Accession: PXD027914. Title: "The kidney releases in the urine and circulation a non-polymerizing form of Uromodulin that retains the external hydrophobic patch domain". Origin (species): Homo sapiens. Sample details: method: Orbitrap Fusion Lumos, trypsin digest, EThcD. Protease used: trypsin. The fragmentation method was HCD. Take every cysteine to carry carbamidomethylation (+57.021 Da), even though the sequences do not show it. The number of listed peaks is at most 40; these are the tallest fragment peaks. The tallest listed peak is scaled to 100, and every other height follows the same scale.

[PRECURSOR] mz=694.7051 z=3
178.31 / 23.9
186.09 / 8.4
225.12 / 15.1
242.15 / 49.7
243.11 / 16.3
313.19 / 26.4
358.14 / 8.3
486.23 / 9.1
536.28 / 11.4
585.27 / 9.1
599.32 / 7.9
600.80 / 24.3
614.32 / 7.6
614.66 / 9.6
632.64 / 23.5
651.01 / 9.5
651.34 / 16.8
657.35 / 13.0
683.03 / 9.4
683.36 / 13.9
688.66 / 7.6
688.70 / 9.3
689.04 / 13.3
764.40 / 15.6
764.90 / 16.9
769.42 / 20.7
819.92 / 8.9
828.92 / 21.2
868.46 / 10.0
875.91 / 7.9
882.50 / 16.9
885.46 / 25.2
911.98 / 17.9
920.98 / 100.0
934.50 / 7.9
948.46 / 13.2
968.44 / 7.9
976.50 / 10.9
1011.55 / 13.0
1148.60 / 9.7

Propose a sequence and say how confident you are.
LQAIEHELHELGLLKDHS
Confidence in the match: very high, 99%
Could also be: none in contention

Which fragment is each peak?
243.11: y2, 358.14: y3, 486.23: y4, 599.32: y5, 769.42: y7, 882.50: y8, 1011.55: y9, 1148.60: y10, 764.40: y13²⁺, 828.92: y14²⁺, 885.46: y15²⁺, 920.98: y16²⁺, 614.32: y16³⁺, 242.15: b2, 313.19: b3, 934.50: b8, 536.28: b9²⁺, 600.80: b10²⁺, 657.35: b11²⁺, 819.92: y14-H2O²⁺, 976.50: y17-NH3²⁺, 225.12: b2-NH3, 688.70: precursor-H2O³⁺, 689.04: precursor-NH3³⁺, 614.66: y16³⁺+i, 764.90: y13²⁺+i